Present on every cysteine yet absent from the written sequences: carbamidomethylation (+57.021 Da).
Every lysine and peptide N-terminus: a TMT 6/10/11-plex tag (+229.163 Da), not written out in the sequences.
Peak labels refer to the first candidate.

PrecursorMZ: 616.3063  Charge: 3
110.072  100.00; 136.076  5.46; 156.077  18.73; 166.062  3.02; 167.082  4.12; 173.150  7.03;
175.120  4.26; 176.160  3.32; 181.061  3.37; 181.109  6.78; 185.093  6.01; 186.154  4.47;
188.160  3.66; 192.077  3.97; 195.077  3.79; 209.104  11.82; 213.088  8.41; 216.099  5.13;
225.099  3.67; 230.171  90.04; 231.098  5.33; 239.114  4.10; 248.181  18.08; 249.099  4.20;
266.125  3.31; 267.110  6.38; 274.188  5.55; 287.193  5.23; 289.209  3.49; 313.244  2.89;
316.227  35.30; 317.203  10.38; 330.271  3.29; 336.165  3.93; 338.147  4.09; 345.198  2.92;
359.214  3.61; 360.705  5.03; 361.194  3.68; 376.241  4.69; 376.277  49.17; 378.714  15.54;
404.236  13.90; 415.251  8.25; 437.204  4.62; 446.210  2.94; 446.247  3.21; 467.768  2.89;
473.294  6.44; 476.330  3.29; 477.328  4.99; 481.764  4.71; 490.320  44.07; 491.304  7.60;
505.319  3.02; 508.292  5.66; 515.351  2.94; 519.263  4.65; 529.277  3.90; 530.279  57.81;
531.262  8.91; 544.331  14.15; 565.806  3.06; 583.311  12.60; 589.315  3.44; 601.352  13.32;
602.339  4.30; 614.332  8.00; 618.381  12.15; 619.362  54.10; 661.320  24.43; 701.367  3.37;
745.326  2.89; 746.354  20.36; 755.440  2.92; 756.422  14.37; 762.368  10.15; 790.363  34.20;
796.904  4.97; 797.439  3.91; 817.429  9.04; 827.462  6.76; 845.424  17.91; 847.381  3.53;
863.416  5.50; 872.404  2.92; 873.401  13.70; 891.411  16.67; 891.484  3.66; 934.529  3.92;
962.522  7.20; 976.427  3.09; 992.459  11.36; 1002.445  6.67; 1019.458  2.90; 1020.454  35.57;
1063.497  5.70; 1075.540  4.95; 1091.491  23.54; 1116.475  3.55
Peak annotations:
110.072  imm(H)
181.109  int. AH-CO
209.104  int. AH
213.088  int. ET-H2O
230.171  cleaved tag
231.098  int. ET
239.114  int. HQ(deam)-CO
267.110  int. HQ(deam)
287.193  b1
338.147  int. EAH
376.277  y1
378.714  y4 2+
415.251  b2
473.294  y2-NH3
490.320  y2
529.277  y7 2+
530.279  b3
601.352  y3-H2O
602.339  y3-NH3
619.362  y3
661.320  b4
756.422  y4
762.368  a5
790.363  b5
827.462  y5
863.416  a6
873.401  b6-H2O
891.411  b6
992.459  a7
1002.445  b7-H2O
1020.454  b7
1063.497  a8
1091.491  b8
Best candidate: GQDMETEAHQ(deam)NK
How sure: fairly confident, 85%
Competing matches: GQDMETEAHQN(deam)K [doubtful, 15%]
The fragments leave the site open.
Mods: deamidation on Q10
Chemical formula: C70[13C]8H125N19[15N]2O28S
Error: +2.1 ppm
Share of listed intensity explained: 63%
Cleavages seen: 11 of 11
Order not fixed by the main ion series: none

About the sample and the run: The sample originates from Mus musculus. The study examines signaling changes underlying beta-cell dysfunction in obese diabetic db/db mice and their recovery toward a normal phenotype when moved from a hyperglycemic to a euglycemic environment. Pancreatic islets from db/db and wild-type mice were profiled by TMT-based quantitative phosphoproteomics and sialylated N-glycopeptide proteomics. The sample: strain: C57BL/6J; material: pancreatic islets.